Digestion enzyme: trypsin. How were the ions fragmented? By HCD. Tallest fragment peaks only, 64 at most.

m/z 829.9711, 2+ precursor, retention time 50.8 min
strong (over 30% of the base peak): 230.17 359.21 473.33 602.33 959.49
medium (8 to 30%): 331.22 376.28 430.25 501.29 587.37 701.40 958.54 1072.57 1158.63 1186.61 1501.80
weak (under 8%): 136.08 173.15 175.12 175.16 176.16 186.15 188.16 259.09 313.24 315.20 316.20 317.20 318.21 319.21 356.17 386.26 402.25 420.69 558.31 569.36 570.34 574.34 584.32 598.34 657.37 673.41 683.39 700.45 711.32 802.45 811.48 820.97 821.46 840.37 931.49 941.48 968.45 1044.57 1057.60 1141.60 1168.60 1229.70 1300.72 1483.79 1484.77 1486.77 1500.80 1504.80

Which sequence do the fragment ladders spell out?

For precursor m/z 829.9711 and charge 2+: neutral mass 1657.928 Da.

y ladder (C-terminus first), start = water + proton (19.018):
y1 376.28: +357.26 = K(+229.16)
y2 473.33: +97.05 = P
y3 587.37: +114.04 = N
y4 700.45: +113.08 = L/I
y6 958.54: +258.09 = perhaps E + E
y7 1057.60: +99.06 = V
y9 1229.70: +172.10 = a gap, perhaps A + T
Remainder from the last y ion to MH+: 429.23 = a gap, perhaps A + E, after taking off the terminal +229.16

b ladder, starting at 1.007 for a proton, read from the N-terminus:
b1 359.21: +358.20 = E with the terminal +229.16
b2 430.25: +71.04 = A
b3 501.29: +71.04 = A
b4 602.33: +101.04 = T
b5 701.40: +99.07 = V
b7 959.49: +258.09 = perhaps E + E
b8 1072.57: +113.08 = L/I
b9 1186.61: +114.04 = N
What remains between the final b ion and the whole peptide (MH+, less water)? 454.31 = a gap, perhaps K(+229.16) + P

Combined: [TMT6plex]-EAATV(258.09 Da)LNPK[TMT6plex]. These steps give only the mass of each gap. L stands for leucine or isoleucine, which have the same mass.

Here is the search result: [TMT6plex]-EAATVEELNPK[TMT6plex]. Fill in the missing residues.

EE weighs 258.085, for the gap of 258.09.
Peptide mass: 1657.929 Da (calculated).

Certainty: 99%
Annotated peaks:
mz,ion
230.17,intact tag
259.09,internal-EE
331.22,a1
359.21,b1
376.28,y1
402.25,a2
430.25,b2
473.33,y2
501.29,b3
569.36,y3-H2O
570.34,y3-NH3
574.34,a4
584.32,b4-H2O
587.37,y3
602.33,b4
673.41,a5
683.39,b5-H2O
700.45,y4
701.40,b5
811.48,y5-H2O
820.97,prec-H2O++
821.46,prec-NH3++
931.49,a7
941.48,b7-H2O
958.54,y6
959.49,b7
1044.57,a8
1057.60,y7
1072.57,b8
1168.60,b9-H2O
1186.61,b9
1229.70,y9
1300.72,y10